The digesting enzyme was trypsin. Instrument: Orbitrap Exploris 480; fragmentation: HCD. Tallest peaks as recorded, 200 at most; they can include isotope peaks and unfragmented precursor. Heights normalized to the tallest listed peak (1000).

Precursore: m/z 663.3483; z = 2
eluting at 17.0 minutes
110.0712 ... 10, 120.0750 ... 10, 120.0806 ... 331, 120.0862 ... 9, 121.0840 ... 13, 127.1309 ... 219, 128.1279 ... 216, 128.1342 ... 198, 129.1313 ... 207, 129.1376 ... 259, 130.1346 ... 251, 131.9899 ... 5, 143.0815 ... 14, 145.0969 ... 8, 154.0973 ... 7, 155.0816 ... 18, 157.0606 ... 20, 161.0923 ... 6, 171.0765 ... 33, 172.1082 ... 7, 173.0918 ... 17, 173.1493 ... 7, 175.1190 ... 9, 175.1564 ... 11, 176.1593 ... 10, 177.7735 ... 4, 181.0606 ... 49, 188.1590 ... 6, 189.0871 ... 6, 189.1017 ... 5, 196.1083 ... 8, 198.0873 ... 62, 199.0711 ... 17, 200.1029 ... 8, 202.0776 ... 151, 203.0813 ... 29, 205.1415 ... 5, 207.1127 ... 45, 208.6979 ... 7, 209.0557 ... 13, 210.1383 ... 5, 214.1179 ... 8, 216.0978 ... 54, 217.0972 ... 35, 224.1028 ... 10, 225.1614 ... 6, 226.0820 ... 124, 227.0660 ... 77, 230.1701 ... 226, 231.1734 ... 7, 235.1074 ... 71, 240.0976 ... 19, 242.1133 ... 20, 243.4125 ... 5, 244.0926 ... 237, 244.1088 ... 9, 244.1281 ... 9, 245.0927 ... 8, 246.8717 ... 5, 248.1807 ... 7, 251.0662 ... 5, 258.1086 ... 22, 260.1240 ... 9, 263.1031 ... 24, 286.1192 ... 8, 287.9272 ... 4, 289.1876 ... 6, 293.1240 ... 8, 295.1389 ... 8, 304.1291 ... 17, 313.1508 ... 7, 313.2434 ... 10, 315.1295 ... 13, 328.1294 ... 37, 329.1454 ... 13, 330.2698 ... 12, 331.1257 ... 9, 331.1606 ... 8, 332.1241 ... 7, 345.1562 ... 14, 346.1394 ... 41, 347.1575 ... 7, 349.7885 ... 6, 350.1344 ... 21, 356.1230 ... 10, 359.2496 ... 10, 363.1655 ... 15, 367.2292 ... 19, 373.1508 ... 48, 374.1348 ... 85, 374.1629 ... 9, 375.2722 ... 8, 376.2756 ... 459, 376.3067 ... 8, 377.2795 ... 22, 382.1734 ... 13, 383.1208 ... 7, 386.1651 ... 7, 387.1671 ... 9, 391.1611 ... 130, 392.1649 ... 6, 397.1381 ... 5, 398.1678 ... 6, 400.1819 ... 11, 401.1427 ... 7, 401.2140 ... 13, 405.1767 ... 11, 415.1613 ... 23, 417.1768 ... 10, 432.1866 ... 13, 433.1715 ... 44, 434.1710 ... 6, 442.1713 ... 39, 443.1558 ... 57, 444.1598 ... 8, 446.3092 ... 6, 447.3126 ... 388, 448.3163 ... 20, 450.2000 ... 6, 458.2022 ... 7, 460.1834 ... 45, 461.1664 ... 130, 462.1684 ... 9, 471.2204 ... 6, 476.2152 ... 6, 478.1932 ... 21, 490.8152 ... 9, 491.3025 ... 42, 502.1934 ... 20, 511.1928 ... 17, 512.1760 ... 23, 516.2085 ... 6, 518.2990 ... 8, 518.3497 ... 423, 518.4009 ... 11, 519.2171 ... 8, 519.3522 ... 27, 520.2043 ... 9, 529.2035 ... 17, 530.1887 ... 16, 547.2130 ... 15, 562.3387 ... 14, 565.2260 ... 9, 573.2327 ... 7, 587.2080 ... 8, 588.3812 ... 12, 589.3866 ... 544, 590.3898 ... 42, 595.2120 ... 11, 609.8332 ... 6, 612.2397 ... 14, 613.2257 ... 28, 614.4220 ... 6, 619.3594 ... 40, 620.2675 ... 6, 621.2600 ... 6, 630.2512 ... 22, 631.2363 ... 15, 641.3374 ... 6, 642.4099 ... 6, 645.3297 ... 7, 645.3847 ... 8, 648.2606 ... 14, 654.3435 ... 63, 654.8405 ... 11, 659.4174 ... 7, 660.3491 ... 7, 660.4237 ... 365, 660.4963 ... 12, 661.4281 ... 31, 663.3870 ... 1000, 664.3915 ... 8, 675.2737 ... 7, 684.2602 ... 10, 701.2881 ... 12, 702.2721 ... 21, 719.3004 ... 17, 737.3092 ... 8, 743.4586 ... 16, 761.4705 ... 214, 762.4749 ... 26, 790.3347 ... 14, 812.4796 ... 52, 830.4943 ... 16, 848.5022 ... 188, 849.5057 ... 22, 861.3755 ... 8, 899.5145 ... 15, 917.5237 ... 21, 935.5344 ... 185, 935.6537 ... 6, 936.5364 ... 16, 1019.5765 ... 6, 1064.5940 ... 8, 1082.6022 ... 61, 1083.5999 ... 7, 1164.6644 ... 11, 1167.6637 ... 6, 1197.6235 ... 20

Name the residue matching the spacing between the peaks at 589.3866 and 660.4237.
Difference 71.0371, in line with alanine (A) (residue mass 71.0371).

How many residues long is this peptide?
11 amino acid residues.

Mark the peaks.
376.2756 y1 | 447.3126 y2 | 518.3497 y3 | 589.3866 y4 | 660.4237 y5 | 761.4705 y6 | 848.5022 y7 | 935.5344 y8 | 1082.6022 y9 | 1197.6235 y10 | 244.0926 b2 | 391.1611 b3 | 478.1932 b4 | 565.2260 b5 | 737.3092 b7 | 359.2496 y1-NH3 | 743.4586 y6-H2O | 830.4943 y7-H2O | 917.5237 y8-H2O | 1064.5940 y9-H2O | 226.0820 b2-H2O | 227.0660 b2-NH3 | 373.1508 b3-H2O | 374.1348 b3-NH3 | 460.1834 b4-H2O | 461.1664 b4-NH3 | 547.2130 b5-H2O | 648.2606 b6-H2O | 719.3004 b7-H2O | 790.3347 b8-H2O | 861.3755 b9-H2O | 216.0978 a2 | 363.1655 a3 | 450.2000 a4 | 654.3435 precursor-H2O++ | 143.0815 internal AA | 145.0969 internal TA-CO | 155.0816 internal TA-H2O | 161.0923 internal ST-CO | 171.0765 internal ST-H2O | 173.0918 internal TA | 189.0871 internal ST | 207.1127 internal FS-CO | 214.1179 internal AAA | 217.0972 internal FS-H2O | 235.1074 internal FS | 242.1133 internal STA-H2O | 244.1281 internal TAA | 260.1240 internal STA | 263.1031 internal DF | 331.1606 internal STAA | 332.1241 internal DFS-H2O | 347.1575 internal SSTA | 350.1344 internal DFS | 120.0806 F immonium | 230.1701 whole tag | 127.1309 reporter | 128.1279 reporter | 128.1342 reporter | 129.1313 reporter | 129.1376 reporter | 130.1346 reporter | 121.0840 F immonium 13C | 231.1734 whole tag 13C | 377.2795 y1 13C | 392.1649 b3 13C | 448.3163 y2 13C | 462.1684 b4-NH3 13C | 519.3522 y3 13C | 590.3898 y4 13C | 654.8405 precursor-H2O++ 13C | 661.4281 y5 13C | 762.4749 y6 13C | 849.5057 y7 13C | 936.5364 y8 13C | 1083.5999 y9 13C

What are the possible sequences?
QDFSSTAAAAK[+229.1629] (confident, 99%)

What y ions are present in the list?
y1, y2, y3, y4, y5, y6, y7, y8, y9 and y10.

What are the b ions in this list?
b2, b3, b4, b5 and b7.

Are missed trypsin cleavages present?
Missed cleavages: none.